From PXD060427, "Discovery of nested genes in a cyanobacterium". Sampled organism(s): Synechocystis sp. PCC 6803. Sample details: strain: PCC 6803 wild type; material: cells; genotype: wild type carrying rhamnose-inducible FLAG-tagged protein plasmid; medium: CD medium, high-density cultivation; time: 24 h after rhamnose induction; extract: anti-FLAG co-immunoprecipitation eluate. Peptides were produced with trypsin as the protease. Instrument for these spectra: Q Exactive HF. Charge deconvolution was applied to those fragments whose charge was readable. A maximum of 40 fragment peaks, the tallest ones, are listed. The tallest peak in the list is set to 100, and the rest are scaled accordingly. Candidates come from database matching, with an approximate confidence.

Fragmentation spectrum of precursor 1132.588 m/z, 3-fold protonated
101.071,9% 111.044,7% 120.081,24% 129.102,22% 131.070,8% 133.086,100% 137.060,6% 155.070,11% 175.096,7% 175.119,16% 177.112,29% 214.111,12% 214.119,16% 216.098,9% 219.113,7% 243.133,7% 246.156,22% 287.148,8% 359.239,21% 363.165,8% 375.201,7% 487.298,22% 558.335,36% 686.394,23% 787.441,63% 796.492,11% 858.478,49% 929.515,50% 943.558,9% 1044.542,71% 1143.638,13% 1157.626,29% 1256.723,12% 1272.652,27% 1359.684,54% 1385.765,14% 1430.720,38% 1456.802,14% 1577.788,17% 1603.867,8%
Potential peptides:
* LKLELAQFAELEAFSQFASDLDAATQAQLAR | 98%
Cleavages seen: 22 of 30
Organism: Synechocystis sp.
Order not shown by the fragments: L1-Q7, A9-E10, S15-Q16
Annotation: imm Q 101.071 | imm F 120.081 | y1 175.119 | SQ internal 216.098 | FA internal 219.113 | LE internal 243.133 | y2 246.156 | y3 359.239 | FSQ internal 363.165 | y4 487.298 | y5 558.335 | y6 686.394 | y7 787.441 | b7 796.492 | y8 858.478 | y9 929.515 | b8 943.558 | y10 1044.542 | b10 1143.638 | y11 1157.626 | b11 1256.723 | y12 1272.652 | y13 1359.684 | b12 1385.765 | y14 1430.720 | b13 1456.802 | y15 1577.788 | b14 1603.867